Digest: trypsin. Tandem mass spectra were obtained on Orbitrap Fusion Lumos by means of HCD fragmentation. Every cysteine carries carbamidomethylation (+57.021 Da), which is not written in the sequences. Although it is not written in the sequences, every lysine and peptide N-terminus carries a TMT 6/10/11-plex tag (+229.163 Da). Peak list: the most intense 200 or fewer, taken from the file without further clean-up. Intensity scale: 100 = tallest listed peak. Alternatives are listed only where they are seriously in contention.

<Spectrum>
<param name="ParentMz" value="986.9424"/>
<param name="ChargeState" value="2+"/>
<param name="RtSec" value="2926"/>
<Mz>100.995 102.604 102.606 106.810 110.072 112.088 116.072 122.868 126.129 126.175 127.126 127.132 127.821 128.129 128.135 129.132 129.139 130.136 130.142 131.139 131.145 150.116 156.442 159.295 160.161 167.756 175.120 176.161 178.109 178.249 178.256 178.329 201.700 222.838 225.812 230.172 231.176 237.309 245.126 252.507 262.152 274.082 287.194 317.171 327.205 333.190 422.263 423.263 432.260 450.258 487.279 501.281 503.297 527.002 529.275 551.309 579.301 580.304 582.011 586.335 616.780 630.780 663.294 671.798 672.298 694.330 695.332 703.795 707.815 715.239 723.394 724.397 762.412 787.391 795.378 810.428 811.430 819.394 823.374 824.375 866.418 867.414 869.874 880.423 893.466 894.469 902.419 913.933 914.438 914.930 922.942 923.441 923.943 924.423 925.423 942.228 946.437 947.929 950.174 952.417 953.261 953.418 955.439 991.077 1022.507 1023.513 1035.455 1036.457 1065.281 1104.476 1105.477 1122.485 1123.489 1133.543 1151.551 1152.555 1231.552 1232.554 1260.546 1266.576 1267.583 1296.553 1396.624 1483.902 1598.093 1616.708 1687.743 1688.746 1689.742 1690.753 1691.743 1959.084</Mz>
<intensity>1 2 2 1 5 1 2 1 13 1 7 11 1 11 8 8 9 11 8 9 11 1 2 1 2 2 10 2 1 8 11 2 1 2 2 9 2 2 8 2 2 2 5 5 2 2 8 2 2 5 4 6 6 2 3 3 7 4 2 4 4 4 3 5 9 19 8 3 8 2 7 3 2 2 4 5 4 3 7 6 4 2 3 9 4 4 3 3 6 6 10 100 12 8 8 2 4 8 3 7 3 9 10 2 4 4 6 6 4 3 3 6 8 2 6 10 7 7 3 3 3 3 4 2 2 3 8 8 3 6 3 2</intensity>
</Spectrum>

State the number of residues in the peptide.
Number of residues: 15.

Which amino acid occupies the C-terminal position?
R, arginine.

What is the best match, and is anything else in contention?
GYEDEEM[Oxidation]SHM[Oxidation]AVASR
Probability correct: 99%

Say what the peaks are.
110.072 immonium H | 112.088 immonium R-NH3 | 126.129 reporter ion | 127.126 reporter ion | 127.132 reporter ion | 128.129 reporter ion | 128.135 reporter ion | 129.132 reporter ion | 129.139 reporter ion | 130.136 reporter ion | 130.142 reporter ion | 131.139 reporter ion | 131.145 reporter ion | 175.120 y1 | 230.172 cleaved tag | 231.176 cleaved tag M+1 | 245.126 y2-NH3 | 262.152 y2 | 287.194 b1 | 333.190 y3 | 422.263 a2 | 423.263 a2 M+1 | 432.260 y4 | 450.258 b2 | 503.297 y5 | 551.309 a3 | 579.301 b3 | 580.304 b3 M+1 | 586.335 y6-CH4SO | 694.330 b4 | 695.332 b4 M+1 | 723.394 y7-CH4SO | 724.397 y7-CH4SO M+1 | 787.391 y7 | 795.378 a5 | 810.428 y8-CH4SO | 811.430 y8-CH4SO M+1 | 823.374 b5 | 824.375 b5 M+1 | 924.423 a6 | 925.423 a6 M+1 | 952.417 b6 | 1035.455 b7-CH4SO | 1036.457 b7-CH4SO M+1 | 1122.485 b8-CH4SO | 1123.489 b8-CH4SO M+1

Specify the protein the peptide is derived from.
DNA binding domain protein, excisionase family (Dhaf_4561, B8FWR4), residues 241 to 255.

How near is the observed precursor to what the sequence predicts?
The m/z calculates to 986.9325, so the error is +10.0 ppm.

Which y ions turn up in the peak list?
y1, y2, y3, y4, y5 and y7.